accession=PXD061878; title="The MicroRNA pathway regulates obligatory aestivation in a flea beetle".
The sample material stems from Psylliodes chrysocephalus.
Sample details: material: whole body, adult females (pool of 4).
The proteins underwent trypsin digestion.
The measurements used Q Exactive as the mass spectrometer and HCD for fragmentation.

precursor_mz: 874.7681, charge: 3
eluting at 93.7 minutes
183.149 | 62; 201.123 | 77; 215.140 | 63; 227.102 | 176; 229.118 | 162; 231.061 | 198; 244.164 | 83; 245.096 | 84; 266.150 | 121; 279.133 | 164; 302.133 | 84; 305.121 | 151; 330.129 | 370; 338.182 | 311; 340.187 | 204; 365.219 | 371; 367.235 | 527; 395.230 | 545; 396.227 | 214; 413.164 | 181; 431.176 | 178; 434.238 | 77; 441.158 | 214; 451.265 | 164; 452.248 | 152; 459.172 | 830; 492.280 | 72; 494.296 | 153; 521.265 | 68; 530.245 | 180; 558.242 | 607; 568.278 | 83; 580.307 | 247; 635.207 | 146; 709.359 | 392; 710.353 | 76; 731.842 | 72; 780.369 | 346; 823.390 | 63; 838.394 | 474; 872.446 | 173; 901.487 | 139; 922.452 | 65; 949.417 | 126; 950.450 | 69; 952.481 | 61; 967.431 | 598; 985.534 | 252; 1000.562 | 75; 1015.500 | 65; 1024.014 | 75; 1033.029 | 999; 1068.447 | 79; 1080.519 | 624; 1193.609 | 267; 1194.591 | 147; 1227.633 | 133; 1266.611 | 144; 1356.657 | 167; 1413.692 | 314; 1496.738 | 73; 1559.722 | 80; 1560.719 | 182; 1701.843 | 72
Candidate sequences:
#1 N(deam)DVEVPPAVSSLGYLLEEEELYR: 98%
Chemical formula: C117H180N26O42
Explained intensity: 63%
Backbone bonds with an ion: 16 of 22
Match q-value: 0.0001
Protein: Class II aldolase/adducin N-terminal domain-containing protein (PSYICH_LOCUS2914, A0A9P0G636)
Residues: 391-413
Precursor neutral mass: 2621.282 Da
Order not shown by the fragments: N1-D2, P6-A8, S10-L12, Y22-R23
Interpreted peaks: 201.123 int. SL; 229.118 int. VE; 231.061 b2; 266.150 int. PPA; 302.133 a3; 330.129 b3; 338.182 y2; 365.219 int. VPPA; 431.176 a4; 434.238 y3-NH3; 441.158 b4-H2O; 451.265 y3; 452.248 int. PPAVS; 459.172 b4; 530.245 a5; 558.242 b5; 580.307 y4; 709.359 y5; 823.390 b8; 838.394 y6; 922.452 b9; 949.417 y7-H2O; 967.431 y7; 1024.014 y18-H2O++; 1033.029 y18++; 1080.519 y8; 1193.609 y9; 1266.611 b13; 1356.657 y10; 1413.692 y11